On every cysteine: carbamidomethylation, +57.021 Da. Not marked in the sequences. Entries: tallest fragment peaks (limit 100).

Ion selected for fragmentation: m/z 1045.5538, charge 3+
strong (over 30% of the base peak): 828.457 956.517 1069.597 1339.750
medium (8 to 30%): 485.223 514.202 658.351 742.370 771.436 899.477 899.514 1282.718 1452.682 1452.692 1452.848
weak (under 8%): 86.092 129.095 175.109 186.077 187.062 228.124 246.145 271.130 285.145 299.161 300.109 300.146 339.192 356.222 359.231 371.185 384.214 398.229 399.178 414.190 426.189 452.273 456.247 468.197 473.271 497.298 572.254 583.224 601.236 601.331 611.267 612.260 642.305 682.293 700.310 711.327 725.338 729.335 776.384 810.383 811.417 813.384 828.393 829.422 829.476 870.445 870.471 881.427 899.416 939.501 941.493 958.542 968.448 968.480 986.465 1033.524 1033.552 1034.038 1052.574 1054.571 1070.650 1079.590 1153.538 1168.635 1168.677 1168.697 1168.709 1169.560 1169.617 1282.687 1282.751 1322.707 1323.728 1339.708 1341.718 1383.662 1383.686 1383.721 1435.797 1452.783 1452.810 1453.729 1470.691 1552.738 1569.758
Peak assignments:
  359.231 y3
  414.190 b4
  456.247 y4-NH3
  468.197 b5-NH3
  473.271 y4
  485.223 b5
  572.254 b6
  601.236 internal PSDVDS
  601.331 y5
  611.267 b7-H2O
  612.260 b7-NH3
  658.351 y6
  725.338 b8-NH3
  742.370 b8
  771.436 y7
  776.384 b16-H2O++
  811.417 y8-NH3
  828.457 y8
  870.471 b9
  899.514 y9
  939.501 y10-NH3
  956.517 y10
  1033.552 b21++
  1052.574 y11-NH3
  1054.571 b11
  1069.597 y11
  1168.677 y12
  1169.560 b12
  1282.718 y13
  1322.707 y14-NH3
  1339.750 y14
  1383.686 b14
  1435.797 y15-NH3
  1452.692 b15-H2O
  1452.810 y15
  1470.691 b15
  1552.738 b16-NH3
  1569.758 b16
Possible identities:
#1 DALNASGLKPSDVDSVILGNVLGAGLGQNIAR (99%)
Mods: none | Elemental formula: C134H228N40O46 | Monoisotopic mass: 3133.6731 Da | Backbone bonds with an ion: 23 of 31 | Order not fixed by the main ion series: D1-N4, G7-L8, P10-S11, V13-D14, I30-R32

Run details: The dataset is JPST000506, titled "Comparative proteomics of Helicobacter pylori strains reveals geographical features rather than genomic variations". Conditions of this sample: organism: Helicobacter pylori. Proteolytic enzyme: trypsin.